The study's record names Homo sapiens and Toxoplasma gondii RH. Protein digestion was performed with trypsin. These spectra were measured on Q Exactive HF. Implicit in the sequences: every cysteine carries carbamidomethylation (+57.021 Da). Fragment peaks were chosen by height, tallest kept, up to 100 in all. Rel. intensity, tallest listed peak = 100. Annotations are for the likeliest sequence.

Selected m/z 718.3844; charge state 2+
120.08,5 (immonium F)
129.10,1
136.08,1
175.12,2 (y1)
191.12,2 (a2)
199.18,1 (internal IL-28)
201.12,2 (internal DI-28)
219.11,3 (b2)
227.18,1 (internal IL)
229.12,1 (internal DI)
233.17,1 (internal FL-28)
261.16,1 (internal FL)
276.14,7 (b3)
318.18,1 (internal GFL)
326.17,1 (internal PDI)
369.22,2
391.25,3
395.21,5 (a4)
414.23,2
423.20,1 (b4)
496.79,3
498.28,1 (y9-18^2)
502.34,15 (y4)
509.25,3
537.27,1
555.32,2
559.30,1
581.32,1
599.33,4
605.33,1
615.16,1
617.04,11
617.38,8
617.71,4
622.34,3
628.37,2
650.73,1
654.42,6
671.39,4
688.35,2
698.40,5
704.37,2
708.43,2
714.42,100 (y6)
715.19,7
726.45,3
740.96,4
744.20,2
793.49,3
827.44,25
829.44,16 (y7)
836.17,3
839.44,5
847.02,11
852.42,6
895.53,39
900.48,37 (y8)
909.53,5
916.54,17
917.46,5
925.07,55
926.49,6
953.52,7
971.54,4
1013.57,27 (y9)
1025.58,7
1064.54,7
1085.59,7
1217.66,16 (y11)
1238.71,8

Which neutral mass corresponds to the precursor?
It comes to 1434.754 Da, via (m/z − 1.00728) × 2.

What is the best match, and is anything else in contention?
FAGFLADPDILTR
Assignment confidence: firm, 99%
Next best: none

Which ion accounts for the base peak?
The ion y6 accounts for m/z 714.42: the last 6 residues (PDILTR), charge 1+.

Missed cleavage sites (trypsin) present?
No missed sites.

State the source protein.
Alveolin domain containing intermediate filament IMC3 (BN1205_038290, A0A0F7V9N9, Toxoplasma gondii), residues 430 to 442.